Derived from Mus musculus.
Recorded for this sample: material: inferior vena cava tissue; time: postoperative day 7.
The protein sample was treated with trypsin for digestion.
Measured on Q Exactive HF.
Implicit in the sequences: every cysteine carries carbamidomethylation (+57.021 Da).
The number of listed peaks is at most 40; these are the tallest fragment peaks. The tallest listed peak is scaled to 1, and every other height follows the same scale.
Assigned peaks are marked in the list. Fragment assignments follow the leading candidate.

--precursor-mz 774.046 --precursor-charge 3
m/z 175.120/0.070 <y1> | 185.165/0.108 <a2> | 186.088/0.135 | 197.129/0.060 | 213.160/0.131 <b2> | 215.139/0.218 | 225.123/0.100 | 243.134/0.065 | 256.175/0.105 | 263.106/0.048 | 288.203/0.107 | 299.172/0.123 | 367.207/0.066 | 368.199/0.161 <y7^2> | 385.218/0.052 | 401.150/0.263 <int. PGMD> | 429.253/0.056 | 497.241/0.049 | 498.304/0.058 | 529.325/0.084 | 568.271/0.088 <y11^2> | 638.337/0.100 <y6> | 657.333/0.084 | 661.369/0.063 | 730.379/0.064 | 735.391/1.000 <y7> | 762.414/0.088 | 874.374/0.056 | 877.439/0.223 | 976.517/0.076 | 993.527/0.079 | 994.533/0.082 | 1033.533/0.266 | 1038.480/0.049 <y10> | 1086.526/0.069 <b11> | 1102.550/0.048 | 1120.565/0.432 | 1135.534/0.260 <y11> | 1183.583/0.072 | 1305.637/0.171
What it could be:
* LVVCGPSQSTGVPGMDPPSAAHR, 90%
Theoretical neutral mass: 2319.1100 Da
Share of listed intensity explained: 42%
Protein: Trem-like transcript 1 protein (Treml1, Q8K558)
Protein positions: 205-227
Species: Mus musculus
Measured neutral mass: 2319.116 Da
Order not fixed by the main ion series: L1-V2, V3-G11, G14-D16, P18-H22